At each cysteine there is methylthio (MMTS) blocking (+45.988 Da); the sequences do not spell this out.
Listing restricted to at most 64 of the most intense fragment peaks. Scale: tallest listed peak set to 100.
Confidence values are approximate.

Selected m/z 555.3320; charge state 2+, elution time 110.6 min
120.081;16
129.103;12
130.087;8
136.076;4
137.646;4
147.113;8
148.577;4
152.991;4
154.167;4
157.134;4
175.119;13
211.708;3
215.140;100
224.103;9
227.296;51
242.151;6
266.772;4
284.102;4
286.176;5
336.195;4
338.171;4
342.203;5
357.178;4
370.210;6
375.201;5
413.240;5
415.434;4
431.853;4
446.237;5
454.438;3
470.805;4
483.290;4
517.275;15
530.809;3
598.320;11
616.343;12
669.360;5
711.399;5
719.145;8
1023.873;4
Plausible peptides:
- LGAQLDILAPV	99%
Modified residues: none
Chemical formula: C51H88N12O15
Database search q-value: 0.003
Peptide ends: one end was not made by the enzyme
Fragment annotation:
120.081;16 = n/a
129.103;12 = n/a
130.087;8 = n/a
136.076;4 = n/a
137.646;4 = n/a
147.113;8 = n/a
148.577;4 = n/a
152.991;4 = n/a
154.167;4 = n/a
157.134;4 = n/a
175.119;13 = n/a
211.708;3 = n/a
215.140;100 = y2
224.103;9 = n/a
227.296;51 = n/a
242.151;6 = b3
266.772;4 = n/a
284.102;4 = n/a
286.176;5 = y3
336.195;4 = n/a
338.171;4 = n/a
342.203;5 = internal-LDI
357.178;4 = internal-QLD
370.210;6 = b4
375.201;5 = n/a
413.240;5 = internal-DILA
415.434;4 = n/a
431.853;4 = n/a
446.237;5 = n/a
454.438;3 = n/a
470.805;4 = n/a
483.290;4 = b5
517.275;15 = n/a
530.809;3 = n/a
598.320;11 = b6
616.343;12 = n/a
669.360;5 = n/a
711.399;5 = b7
719.145;8 = n/a
1023.873;4 = n/a

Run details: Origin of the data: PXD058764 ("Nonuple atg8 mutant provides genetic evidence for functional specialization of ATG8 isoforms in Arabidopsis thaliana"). Taxonomy: Arabidopsis thaliana. Sample conditions: strain: Col-0; material: seedlings, 7-day-old; extract: streptavidin pull-down of biotinylated proteins, on-bead trypsin digest. Digestion: trypsin. Instrument used: Orbitrap Exploris 480. Fragmentation used: HCD.